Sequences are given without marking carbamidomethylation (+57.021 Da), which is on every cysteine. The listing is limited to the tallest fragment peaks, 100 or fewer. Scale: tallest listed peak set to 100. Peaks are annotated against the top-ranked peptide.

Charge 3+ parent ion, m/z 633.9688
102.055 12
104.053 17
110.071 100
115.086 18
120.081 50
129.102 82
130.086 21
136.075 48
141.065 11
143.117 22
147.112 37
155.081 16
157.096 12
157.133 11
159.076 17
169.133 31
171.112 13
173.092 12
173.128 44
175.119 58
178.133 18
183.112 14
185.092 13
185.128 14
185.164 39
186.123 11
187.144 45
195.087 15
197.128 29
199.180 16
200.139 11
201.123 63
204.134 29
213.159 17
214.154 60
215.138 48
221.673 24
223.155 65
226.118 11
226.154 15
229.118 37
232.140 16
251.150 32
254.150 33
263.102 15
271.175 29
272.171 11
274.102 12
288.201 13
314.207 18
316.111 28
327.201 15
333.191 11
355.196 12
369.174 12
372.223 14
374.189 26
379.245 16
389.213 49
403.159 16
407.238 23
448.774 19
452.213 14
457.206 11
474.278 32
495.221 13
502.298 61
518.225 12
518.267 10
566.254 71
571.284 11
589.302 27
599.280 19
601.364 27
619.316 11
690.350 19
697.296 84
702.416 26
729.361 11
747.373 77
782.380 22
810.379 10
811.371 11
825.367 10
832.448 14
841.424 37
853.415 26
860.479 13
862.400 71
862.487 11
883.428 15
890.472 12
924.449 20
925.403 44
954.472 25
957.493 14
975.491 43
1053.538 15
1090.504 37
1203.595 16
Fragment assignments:
175.12 → y1 +R
232.14 → y2 +G
474.28 → y4 +NK
589.30 → y5 +D
690.35 → y6 +T
747.37 → y7 +G
374.19 → y7(2+)
862.40 → y8 +D
975.49 → y9 +L
1090.50 → y10 +D
1203.60 → y11 +L
825.37 → y15(2+)
251.15 → b2 +HI
495.22 → b4 +DE
566.25 → b5 +A
697.30 → b6 +M
810.38 → b7 +L
925.40 → b8 +D
729.36 → y7-H2O
223.16 → a2
782.38 → a7
274.10 → internal DGT
316.11 → internal DEA
102.06 → Imm-E
104.05 → Imm-M
110.07 → Imm-H
ID: HIDEAMLDLDGTDNKGR
Assignment confidence: 99%
Modified residues: none
Chemical formula: C77H126N24O30S
Calculated monoisotopic mass: 1898.8792 Da
Explained intensity: 36%
Backbone bonds with an ion: 13 of 16
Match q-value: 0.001
Residues the ladder does not order: H1-I2, D3-E4, N14-K15

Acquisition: Sample details: organism: Homo sapiens; material: ancient dental calculus; protein fraction: insoluble (GuHCl). Enzyme: trypsin.